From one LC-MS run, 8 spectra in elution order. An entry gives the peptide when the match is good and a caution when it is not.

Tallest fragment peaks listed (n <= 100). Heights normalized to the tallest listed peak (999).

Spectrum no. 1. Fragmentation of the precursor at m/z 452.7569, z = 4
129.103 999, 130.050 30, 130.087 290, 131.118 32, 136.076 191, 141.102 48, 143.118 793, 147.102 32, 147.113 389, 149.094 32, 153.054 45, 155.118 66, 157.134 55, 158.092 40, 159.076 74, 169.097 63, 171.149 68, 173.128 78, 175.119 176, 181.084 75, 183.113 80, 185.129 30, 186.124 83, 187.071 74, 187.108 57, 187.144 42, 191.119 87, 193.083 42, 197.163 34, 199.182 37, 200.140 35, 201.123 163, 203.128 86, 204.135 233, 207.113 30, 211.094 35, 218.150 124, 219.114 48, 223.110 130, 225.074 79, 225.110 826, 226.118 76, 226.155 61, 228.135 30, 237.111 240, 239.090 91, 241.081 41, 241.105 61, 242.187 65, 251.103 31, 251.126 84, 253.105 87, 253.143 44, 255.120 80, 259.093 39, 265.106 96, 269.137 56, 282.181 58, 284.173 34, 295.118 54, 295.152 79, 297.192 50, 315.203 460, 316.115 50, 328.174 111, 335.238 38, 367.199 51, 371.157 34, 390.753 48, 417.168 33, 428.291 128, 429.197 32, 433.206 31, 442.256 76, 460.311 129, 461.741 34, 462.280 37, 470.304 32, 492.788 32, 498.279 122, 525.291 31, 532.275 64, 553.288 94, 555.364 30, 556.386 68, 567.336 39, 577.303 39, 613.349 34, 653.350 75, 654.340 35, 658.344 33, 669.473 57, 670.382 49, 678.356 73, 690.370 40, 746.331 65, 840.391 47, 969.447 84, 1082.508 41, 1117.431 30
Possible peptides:
* [+57.0215]-IGRNPQTGEEIKIPAK (prob. 0.75)
Observed mass: 1806.998 Da
Marked peaks:
147.113: y1 +K
218.150: y2 +A
315.203: y3 +P
428.291: y4 +I
556.386: y5 +K
669.473: y6 +I
335.238: y6 2+
492.788: y9 2+ +GEE
228.135: b2 +[+57.0215]-IG
498.279: b4 +RN
129.103: y1-H2O
130.087: y1-NH3
201.123: y2-NH3
297.192: y3-H2O
390.753: y7-H2O 2+
143.118: a1
200.140: a2
282.181: int IPA
316.115: int GEE
328.174: int GRN
429.197: int GEEI

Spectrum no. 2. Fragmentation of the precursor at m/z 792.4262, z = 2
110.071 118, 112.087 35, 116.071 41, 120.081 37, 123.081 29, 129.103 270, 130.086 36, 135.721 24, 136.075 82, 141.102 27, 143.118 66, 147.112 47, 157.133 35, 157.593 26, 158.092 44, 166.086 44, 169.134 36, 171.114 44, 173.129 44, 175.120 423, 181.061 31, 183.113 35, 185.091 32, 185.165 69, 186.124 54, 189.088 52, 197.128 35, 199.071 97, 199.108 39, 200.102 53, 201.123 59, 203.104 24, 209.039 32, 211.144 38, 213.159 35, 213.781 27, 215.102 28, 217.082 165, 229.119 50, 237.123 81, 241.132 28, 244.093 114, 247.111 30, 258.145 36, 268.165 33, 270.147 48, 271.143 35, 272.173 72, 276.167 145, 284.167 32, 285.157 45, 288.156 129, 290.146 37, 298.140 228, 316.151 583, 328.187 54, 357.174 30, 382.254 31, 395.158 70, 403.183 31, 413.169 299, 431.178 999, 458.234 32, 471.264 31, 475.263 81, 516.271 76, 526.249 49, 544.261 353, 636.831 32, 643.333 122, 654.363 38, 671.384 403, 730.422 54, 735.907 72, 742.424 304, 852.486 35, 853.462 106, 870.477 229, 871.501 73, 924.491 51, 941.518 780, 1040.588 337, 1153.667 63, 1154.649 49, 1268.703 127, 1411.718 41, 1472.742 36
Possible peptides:
* [+27.9949]-STVDLVAQAPVGKDR (prob. 0.85)
Calculated monoisotopic mass: 1582.8315 Da
Explained intensity: 75%
From protein: DUF4398 domain-containing protein (NITMOv2_0279, A0A0K2G6Y9)
Observed mass: 1582.838 Da
Marked peaks:
175.120: y1 +R
290.146: y2 +D
475.263: y4 +GK
671.384: y6 +PV
742.424: y7 +A
870.477: y8 +Q
941.518: y9 +A
471.264: y9 2+
1040.588: y10 +V
1153.667: y11 +L
1268.703: y12 +D
217.082: b2 +[+27.9949]-ST
316.151: b3 +V
431.178: b4 +D
544.261: b5 +L
643.333: b6 +V
158.092: y1-NH3
458.234: y4-NH3
654.363: y6-NH3
853.462: y8-NH3
924.491: y9-NH3
199.071: b2-H2O
298.140: b3-H2O
413.169: b4-H2O
526.249: b5-H2O
189.088: a2
288.156: a3
403.183: a4
143.118: int VA-CO
169.134: int PV-CO
171.114: int VA
173.129: int TV-CO
183.113: int TV-H2O
185.165: int LV-CO
186.124: int GK
197.128: int PV
200.102: int AQ
201.123: int TV
213.159: int LV
215.102: int VD
229.119: int DL
268.165: int APV
328.187: int VDL
112.087: imm. R-NH3

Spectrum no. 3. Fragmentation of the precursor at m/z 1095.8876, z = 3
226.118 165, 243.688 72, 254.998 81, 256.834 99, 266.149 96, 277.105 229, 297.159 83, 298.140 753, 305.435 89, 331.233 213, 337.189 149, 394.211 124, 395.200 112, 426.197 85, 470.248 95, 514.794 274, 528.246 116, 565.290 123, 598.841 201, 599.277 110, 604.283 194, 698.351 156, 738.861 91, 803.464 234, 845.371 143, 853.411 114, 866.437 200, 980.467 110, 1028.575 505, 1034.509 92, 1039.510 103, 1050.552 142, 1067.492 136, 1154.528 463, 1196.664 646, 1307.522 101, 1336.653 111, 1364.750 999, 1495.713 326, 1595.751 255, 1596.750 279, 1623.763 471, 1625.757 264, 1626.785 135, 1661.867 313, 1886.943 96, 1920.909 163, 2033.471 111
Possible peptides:
* GDRFQFTGASSPLMQPAEPAPAPQSSQAVLAK picked at isotope +1 (prob. 0.90)
Calculated monoisotopic mass: 3283.6296 Da
Explained intensity: 69%
From protein: OmpA-like domain-containing protein (NITMOv2_0169, A0A0K2G6X2)
Observed mass: 3284.641 Da (M+1 peak)
Marked peaks:
331.233: y3 +LAK
803.464: y8
1028.575: y10 +PQ
514.794: y10 2+
1196.664: y12 +PA
598.841: y12 2+
1364.750: y14 +PA
1661.867: y17 +PAE
604.283: b5
980.467: b9
1067.492: b10 +S
1154.528: b11 +S
1495.713: b14 +PLM
1623.763: b15 +Q
1920.909: b18 +PAE
226.118: int QP
266.149: int PAP
297.159: int QPA
298.140: int PAE
337.189: int PAPA
394.211: int PAPQ
426.197: int QPAE
470.248: int PLMQ
528.246: int PQSSQ
599.277: int PQSSQA

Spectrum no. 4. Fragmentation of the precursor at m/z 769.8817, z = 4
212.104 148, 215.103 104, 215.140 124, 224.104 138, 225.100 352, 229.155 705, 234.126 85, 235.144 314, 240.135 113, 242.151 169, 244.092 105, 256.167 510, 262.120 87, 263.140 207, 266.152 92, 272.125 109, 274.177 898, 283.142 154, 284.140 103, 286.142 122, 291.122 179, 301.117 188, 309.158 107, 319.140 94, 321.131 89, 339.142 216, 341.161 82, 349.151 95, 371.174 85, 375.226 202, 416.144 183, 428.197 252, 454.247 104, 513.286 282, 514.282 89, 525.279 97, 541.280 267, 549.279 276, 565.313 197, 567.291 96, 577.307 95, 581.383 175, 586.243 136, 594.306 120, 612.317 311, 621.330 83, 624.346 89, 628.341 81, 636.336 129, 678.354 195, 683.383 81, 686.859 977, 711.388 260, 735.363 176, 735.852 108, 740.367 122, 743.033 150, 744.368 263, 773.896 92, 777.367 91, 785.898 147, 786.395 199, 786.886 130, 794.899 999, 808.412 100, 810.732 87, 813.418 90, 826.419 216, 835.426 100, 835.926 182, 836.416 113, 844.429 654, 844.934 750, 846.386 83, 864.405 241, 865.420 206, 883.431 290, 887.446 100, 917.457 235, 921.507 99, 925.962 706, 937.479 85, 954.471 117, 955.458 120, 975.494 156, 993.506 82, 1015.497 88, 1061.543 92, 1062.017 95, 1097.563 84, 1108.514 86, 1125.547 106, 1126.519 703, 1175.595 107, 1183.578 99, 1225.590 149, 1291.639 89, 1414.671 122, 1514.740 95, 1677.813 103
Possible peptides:
* SPWGIAVDGAGDVYVTDTGNHRIEKFDR picked at isotope +1 (prob. 0.95)
Calculated monoisotopic mass: 3074.4846 Da
Explained intensity: 57%
From protein: Putative NHL repeat protein (NITMOv2_1342, A0A0K2G9Z7)
Observed mass: 3075.498 Da (M+1 peak)
Marked peaks:
565.313: y4
636.336: y10 2+
686.859: y11 2+ +T
744.368: y12 2+ +D
794.899: y13 2+ +T
844.429: y14 2+ +V
925.962: y15 2+ +Y
975.494: y16 2+ +V
1125.547: y20 2+
371.174: b3 +SPW
428.197: b4 +G
541.280: b5 +I
612.317: b6 +A
711.388: b7 +V
826.419: b8 +D
883.431: b9 +G
954.471: b10 +A
1126.519: b12 +GD
1225.590: b13 +V
678.354: y11-NH3 2+
735.363: y12-H2O 2+
735.852: y12-NH3 2+
785.898: y13-H2O 2+
786.395: y13-NH3 2+
835.426: y14-H2O 2+
835.926: y14-NH3 2+
917.457: y15-NH3 2+
594.306: b6-H2O
808.412: b8-H2O
865.420: b9-H2O
1108.514: b12-H2O
513.286: a5
215.103: int VD
235.144: int VY-CO
242.151: int GIA
244.092: int DGA
263.140: int VY
272.125: int VDG
284.140: int PW
286.142: int AVD
301.117: int DGAG
341.161: int PWG
454.247: int PWGI
844.934: y14 2+ M+1

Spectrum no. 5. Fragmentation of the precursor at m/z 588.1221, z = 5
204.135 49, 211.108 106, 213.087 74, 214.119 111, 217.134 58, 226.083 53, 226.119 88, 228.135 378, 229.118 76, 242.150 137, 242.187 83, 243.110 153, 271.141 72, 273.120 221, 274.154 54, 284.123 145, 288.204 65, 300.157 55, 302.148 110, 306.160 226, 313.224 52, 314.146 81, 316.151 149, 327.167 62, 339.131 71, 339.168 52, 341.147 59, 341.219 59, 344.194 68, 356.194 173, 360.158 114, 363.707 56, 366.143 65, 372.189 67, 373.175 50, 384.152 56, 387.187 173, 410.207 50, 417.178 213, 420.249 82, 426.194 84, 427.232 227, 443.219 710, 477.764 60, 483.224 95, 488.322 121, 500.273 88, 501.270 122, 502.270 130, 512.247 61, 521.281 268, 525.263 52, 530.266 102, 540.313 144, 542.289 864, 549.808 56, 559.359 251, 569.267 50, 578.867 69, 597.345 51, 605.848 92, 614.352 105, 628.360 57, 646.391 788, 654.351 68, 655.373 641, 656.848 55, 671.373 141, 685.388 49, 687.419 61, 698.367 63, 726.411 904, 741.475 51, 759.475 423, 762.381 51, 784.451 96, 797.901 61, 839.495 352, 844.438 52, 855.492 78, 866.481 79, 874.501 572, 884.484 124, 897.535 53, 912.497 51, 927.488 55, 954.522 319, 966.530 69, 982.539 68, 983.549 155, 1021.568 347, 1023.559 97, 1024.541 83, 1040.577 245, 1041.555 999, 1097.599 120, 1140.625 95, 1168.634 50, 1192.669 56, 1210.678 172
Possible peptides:
* INQALKDTVGIGIAETGNVSDIAIVHMR picked at isotope +1 (prob. 0.95)
Calculated monoisotopic mass: 2934.5597 Da
Explained intensity: 61%
From protein: TonB-dependent receptor (NITMOv2_1614, A0A0K2GAR6)
Observed mass: 2935.574 Da (M+1 peak)
Marked peaks:
306.160: y2 +MR
443.219: y3 +H
542.289: y4 +V
655.373: y5 +I
726.411: y6 +A
363.707: y6 2+
839.495: y7 +I
420.249: y7 2+
954.522: y8 +D
477.764: y8 2+
1041.555: y9 +S
521.281: y9 2+
1140.625: y10 +V
228.135: b2 +IN
356.194: b3 +Q
427.232: b4 +A
540.313: b5 +L
884.484: b8 +KDT
983.549: b9 +V
1040.577: b10 +G
1210.678: b12 +IG
605.848: b12 2+
426.194: y3-NH3
525.263: y4-NH3
762.381: y14-H2O 2+
797.901: y15-H2O 2+
211.108: b2-NH3
339.168: b3-NH3
410.207: b4-NH3
866.481: b8-H2O
966.530: b9-NH3
1023.559: b10-NH3
1192.669: b12-H2O
214.119: int NV
229.118: int DI
242.150: int GIA
242.187: int LK
243.110: int NQ
271.141: int GNV
273.120: int TGN
300.157: int DIA
313.224: int ALK
314.146: int NQA
316.151: int DTV
341.219: int GIGI
372.189: int TGNV
373.175: int DTVG
387.187: int SDIA

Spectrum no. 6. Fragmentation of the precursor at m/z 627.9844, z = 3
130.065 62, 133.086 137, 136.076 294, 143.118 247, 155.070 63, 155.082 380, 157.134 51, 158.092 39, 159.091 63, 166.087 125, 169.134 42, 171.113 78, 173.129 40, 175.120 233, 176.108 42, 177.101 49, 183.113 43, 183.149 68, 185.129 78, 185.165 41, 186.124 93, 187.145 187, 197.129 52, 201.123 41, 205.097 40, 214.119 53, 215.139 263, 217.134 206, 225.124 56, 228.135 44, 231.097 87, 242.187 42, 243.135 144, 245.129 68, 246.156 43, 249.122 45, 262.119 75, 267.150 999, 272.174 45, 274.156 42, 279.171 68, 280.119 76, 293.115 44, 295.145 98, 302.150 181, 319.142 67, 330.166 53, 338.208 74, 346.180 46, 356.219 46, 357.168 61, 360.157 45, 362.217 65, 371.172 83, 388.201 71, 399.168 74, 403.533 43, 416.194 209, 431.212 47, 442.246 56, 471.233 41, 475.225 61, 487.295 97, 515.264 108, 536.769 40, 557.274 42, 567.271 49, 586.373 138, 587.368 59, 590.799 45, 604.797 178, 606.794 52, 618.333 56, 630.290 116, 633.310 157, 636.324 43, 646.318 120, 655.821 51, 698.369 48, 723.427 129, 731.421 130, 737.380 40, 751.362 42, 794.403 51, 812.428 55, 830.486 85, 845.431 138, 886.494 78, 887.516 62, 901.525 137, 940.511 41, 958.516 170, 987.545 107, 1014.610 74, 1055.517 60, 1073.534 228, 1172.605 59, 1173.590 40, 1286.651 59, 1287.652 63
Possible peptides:
* FFPGFNVDLGRDHTLF (prob. 0.98)
Calculated monoisotopic mass: 1880.9210 Da
Explained intensity: 30%
From protein: Large ribosomal subunit protein bL27 (rpmA, A0A0K2G8Y6)
Observed mass: 1880.931 Da
Marked peaks:
166.087: y1 +F
279.171: y2 +L
845.431: y7
958.516: y8 +L
1073.534: y9 +D
1172.605: y10 +V
1286.651: y11 +N
794.403: y14 2+ +PGF
295.145: b2 +FF
940.511: y8-H2O
1055.517: y9-H2O
431.212: b4-H2O
267.150: a2
302.150: int FPG
319.142: int GFN
416.194: int PGFN
515.264: int PGFNV
630.290: int PGFNVD
1287.652: y11 M+1

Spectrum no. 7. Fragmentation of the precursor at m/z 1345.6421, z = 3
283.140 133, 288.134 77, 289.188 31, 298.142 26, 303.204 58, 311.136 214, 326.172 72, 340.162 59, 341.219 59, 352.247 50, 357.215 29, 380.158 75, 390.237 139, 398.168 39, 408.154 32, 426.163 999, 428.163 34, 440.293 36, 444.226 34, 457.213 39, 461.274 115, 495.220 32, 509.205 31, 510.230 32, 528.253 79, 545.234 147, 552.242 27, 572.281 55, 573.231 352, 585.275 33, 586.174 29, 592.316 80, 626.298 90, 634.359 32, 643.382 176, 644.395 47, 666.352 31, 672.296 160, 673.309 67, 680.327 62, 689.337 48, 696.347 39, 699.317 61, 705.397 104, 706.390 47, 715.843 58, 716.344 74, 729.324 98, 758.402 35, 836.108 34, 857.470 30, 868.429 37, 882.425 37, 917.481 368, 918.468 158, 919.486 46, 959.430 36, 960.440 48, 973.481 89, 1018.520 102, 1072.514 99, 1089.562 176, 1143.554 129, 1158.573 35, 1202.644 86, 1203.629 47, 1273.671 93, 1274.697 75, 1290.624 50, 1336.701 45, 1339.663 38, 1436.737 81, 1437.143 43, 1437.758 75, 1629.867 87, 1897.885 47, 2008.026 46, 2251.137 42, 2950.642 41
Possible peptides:
* QAGADFVGADDLMEKIKGGWMDFDYAIATPDLMASVGK picked at isotope +1 (prob. 0.85)
* Q[+0.9840]AGADFVGADDLMEKIKGGWMDFDYAIATPDLMASVGK (prob. 0.05)
The 1 Da shift has two readings: isotope or deamidation.
Calculated monoisotopic mass: 4032.8948 Da
Explained intensity: 53%
From protein: Large ribosomal subunit protein uL1 (rplA, A0A0K2G9K8)
Observed mass: 4033.904 Da (M+1 peak)
Marked peaks for the leading candidate:
303.204: y3 +VGK
390.237: y4 +S
461.274: y5 +A
592.316: y6 +M
705.397: y7 +L
917.481: y9 +PD
1018.520: y10 +T
1089.562: y11 +A
1202.644: y12 +I
1273.671: y13 +A
1436.737: y14 +Y
689.337: b7
1072.514: y11-NH3
311.136: b4-NH3
426.163: b5-NH3
573.231: b6-NH3
672.296: b7-NH3
729.324: b8-NH3
326.172: int PDL
357.215: int AIAT
457.213: int PDLM
528.253: int PDLMA

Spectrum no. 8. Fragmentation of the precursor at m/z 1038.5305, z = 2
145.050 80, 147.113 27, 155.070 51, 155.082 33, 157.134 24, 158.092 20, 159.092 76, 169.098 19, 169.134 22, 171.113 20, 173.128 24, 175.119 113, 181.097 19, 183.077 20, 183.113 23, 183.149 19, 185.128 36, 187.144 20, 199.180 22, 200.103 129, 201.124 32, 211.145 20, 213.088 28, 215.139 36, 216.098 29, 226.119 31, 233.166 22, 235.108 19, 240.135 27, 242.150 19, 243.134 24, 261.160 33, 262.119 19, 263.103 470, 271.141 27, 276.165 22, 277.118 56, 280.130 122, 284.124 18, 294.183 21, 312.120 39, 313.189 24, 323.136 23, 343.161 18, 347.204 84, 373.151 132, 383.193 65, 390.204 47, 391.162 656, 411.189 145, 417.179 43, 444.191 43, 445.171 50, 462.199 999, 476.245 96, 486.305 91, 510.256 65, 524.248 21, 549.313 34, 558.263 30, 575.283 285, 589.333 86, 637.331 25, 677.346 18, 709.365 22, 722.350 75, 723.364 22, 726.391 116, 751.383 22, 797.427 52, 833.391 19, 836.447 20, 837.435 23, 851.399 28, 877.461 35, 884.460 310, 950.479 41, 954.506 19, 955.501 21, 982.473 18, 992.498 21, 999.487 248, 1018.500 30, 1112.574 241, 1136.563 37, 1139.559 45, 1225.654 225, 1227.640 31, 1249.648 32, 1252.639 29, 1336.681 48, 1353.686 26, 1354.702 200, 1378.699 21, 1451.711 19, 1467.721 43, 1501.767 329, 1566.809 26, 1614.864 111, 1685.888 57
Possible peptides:
* [+27.9949]-YAQALFELLDSAHIEATR (prob. 0.90)
Calculated monoisotopic mass: 2075.0324 Da
Explained intensity: 74%
From protein: ATP synthase subunit delta (atpH, A0A0K2G789)
Observed mass: 2075.046 Da
Marked peaks:
175.119: y1 +R
276.165: y2 +T
347.204: y3 +A
476.245: y4 +E
589.333: y5 +I
726.391: y6 +H
797.427: y7 +A
884.460: y8 +S
999.487: y9 +D
1112.574: y10 +L
1225.654: y11 +L
1354.702: y12 +E
1501.767: y13 +F
751.383: y13 2+
1614.864: y14 +L
1685.888: y15 +A
263.103: b2 +[+27.9949]-YA
391.162: b3 +Q
462.199: b4 +A
575.283: b5 +L
722.350: b6 +F
851.399: b7 +E
158.092: y1-NH3
709.365: y6-NH3
1336.681: y12-H2O
373.151: b3-H2O
444.191: b4-H2O
445.171: b4-NH3
558.263: b5-NH3
833.391: b7-H2O
235.108: a2
157.134: int AL-CO
185.128: int AL
200.103: int AQ
215.139: int EL-CO
233.166: int LF-CO
243.134: int EL
261.160: int LF
271.141: int AQA
277.118: int FE
313.189: int QAL
390.204: int LFE

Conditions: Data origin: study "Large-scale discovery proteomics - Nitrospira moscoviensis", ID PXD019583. This one is from Nitrospira moscoviensis. Recorded for this sample: strain: M-1; genome: NZ_CP011801.1; material: cells; medium: NOB mineral salts medium with nitrite; setting: membrane bioreactor, steady state; extract: membrane protein fraction (DDM solubilised). The digest was prepared with trypsin. What were the spectra measured on? Q Exactive.